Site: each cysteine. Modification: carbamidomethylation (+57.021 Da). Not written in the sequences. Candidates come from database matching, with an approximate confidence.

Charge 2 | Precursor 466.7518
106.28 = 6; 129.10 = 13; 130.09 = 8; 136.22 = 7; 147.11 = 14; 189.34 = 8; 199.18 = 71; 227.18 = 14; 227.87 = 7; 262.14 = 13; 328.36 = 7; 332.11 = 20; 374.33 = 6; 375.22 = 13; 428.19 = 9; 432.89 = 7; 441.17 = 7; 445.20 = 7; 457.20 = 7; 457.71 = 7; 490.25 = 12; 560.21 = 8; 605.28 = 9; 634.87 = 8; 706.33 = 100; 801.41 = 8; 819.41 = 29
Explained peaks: 147.11 is y1; 262.14 is y2; 375.22 is y3; 490.25 is y4; 605.28 is y5; 706.33 is y6; 819.41 is y7; 227.18 is b2; 129.10 is y1-H2O; 130.09 is y1-NH3; 801.41 is y7-H2O; 199.18 is a2; 332.11 is TDD internal; 445.20 is LTDD internal
Suggested sequence: LLTDDLDK
Confidence in the match: confident
Mods: none
Elemental formula: C40H69N9O16
Explained intensity: 78%
Backbone bonds with an ion: 7 of 7
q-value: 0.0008
Protein match: Ankyrin-2 (BV898_06528, A0A1W0WWH4)
Location: 3334-3341
Observed mass: 931.489 Da
Stretches of unproven order: none

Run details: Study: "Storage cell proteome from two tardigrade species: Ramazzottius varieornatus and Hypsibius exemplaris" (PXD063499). Species in the dataset: Ramazzottius varieornatus and Hypsibius exemplaris. Storage cells from 100 starved adults per replicate isolated in HBSS, filtered (35 µm), processed with iST kit (lysis, trypsin digestion); nanoLC C18 120 min gradient, Orbitrap Exploris 480 with FAIMS (CV -45/-60), DDA HCD. The digestion used trypsin. MS instrument: Orbitrap Exploris 480 | fragmentation: HCD.